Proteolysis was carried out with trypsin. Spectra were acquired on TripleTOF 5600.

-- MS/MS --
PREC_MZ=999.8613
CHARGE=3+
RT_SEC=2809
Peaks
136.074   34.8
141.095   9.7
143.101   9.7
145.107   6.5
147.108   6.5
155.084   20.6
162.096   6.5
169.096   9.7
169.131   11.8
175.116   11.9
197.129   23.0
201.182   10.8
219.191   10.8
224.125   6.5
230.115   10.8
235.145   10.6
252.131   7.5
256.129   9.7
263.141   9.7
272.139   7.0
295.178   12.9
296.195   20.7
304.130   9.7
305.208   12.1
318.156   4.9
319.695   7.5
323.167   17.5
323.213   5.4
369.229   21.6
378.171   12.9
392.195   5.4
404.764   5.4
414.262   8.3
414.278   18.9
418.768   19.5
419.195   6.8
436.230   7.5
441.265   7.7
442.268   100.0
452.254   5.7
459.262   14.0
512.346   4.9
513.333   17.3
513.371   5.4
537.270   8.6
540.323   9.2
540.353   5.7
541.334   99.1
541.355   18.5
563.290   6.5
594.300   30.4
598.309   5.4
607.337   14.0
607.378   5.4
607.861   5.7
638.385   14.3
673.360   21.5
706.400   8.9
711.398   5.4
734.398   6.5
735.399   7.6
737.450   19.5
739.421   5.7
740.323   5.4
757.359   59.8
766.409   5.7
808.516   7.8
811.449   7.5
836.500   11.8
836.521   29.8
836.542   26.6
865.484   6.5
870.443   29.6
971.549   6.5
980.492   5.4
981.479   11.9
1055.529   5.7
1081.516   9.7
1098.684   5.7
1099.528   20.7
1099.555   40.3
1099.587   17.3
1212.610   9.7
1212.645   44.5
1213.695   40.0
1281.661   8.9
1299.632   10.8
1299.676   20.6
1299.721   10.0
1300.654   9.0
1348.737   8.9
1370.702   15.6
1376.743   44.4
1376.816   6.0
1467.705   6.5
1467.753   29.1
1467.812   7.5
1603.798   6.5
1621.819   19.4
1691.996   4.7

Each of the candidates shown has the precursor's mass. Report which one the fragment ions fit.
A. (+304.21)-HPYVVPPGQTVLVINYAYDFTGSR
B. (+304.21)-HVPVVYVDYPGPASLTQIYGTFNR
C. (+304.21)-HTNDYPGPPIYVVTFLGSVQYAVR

Pick B, (+304.21)-HVPVVYVDYPGPASLTQIYGTFNR. How many b and y ions match? 3 for A, 26 for B and 2 for C.

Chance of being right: 0.99
Matched peaks: b(1) at 442.268, b(2) at 541.334, y(6) at 757.359, y(10) at 1212.645, b(9) at 1376.743, y(9) at 1099.555, b(8) at 1213.695, imm(Y) at 136.074, y(5) at 594.300, b(5) at 836.521, y(7) at 870.443, y(13) at 1467.753, b(4)^2 at 369.229, int. VPV at 296.195, y(11) at 1299.676, b(5)^2 at 418.768, b(4) at 737.450, y(15) at 1621.819, a(1) at 414.278, int. PGPA at 323.167, a(2) at 513.333, y(12) at 1370.702, b(3) at 638.385, b(8)^2 at 607.337, intact tag at 305.208, y(8)-17 at 981.479, y(1) at 175.116, y(19)^2 at 1081.516, int. PA at 169.096, int. PAS at 256.129, b(21)^2 at 1281.661, y(4) at 537.270, int. PGP at 252.131, b(3)^2 at 319.695, y(3) at 436.230, y(2)-17 at 272.139, y(3)-17 at 419.195, y(13)^2 at 734.398, y(15)-18 at 1603.798, y(10)-17^2 at 598.309, y(6)-17 at 740.323, y(8)-18 at 980.492